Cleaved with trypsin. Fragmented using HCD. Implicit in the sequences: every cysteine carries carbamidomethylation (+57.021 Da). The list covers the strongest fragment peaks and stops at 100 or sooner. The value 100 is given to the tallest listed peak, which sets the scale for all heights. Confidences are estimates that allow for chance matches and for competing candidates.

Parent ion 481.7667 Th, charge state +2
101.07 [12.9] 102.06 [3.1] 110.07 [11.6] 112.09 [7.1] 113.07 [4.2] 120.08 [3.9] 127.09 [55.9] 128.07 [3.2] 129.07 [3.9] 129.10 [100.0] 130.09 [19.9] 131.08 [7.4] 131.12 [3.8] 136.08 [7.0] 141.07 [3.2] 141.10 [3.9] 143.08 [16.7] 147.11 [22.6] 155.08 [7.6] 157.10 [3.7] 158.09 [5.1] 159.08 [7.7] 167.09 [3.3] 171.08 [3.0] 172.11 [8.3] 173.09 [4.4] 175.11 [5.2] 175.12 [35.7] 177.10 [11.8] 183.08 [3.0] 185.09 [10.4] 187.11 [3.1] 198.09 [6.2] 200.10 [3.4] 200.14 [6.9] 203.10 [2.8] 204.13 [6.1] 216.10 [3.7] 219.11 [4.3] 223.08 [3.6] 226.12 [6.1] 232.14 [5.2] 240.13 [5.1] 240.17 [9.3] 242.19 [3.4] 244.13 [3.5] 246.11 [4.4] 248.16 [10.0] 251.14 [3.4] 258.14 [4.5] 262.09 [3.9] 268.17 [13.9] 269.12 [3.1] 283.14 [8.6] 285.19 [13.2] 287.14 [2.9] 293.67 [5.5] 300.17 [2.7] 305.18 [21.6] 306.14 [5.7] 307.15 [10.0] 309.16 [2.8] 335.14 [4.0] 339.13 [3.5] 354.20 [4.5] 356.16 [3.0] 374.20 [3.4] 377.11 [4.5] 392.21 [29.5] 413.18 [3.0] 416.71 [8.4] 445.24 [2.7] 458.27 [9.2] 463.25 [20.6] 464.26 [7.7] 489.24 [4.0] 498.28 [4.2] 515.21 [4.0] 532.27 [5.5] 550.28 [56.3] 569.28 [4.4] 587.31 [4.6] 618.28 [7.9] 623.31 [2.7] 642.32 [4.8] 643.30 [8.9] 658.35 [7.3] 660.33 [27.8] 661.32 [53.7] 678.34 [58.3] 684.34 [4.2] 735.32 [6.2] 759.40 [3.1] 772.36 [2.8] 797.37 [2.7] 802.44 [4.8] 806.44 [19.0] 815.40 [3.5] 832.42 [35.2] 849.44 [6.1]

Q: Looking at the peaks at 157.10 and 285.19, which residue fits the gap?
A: The distance between the peaks is 128.09, which fits the residue mass of lysine (K), 128.09.

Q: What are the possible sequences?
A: [+43.0058]-IKQSASGTK, 99%

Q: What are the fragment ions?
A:
* 101.07 = Q immonium
* 129.10 = a1+
* 130.09 = y1-NH3+
* 131.08 = int SA-CO
* 141.07 = int SA-H2O
* 147.11 = y1+
* 157.10 = b1+
* 159.08 = int SA
* 198.09 = int QS-H2O
* 216.10 = int QS
* 246.11 = int SAS
* 248.16 = y2+
* 268.17 = b2-NH3+
* 269.12 = int QSA-H2O
* 285.19 = b2+
* 287.14 = int QSA
* 305.18 = y3+
* 374.20 = y4-H2O+
* 392.21 = y4+
* 445.24 = y5-H2O+
* 463.25 = y5+
* 532.27 = y6-H2O+
* 550.28 = y6+
* 658.35 = b6+
* 660.33 = y7-H2O+
* 661.32 = y7-NH3+
* 678.34 = y7+
* 806.44 = y8+

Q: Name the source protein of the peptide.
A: ATP-dependent 6-phosphofructokinase, liver type (PFKL, P17858), residues 555 to 563 (other genes whose proteins hold it: 1).

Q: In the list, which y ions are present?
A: y1, y2, y3, y4, y5, y6, y7 and y8.

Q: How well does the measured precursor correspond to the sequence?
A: theoretical_mz=481.7669; error=-0.4 ppm.

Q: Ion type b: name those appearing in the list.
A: b1, b2 and b6.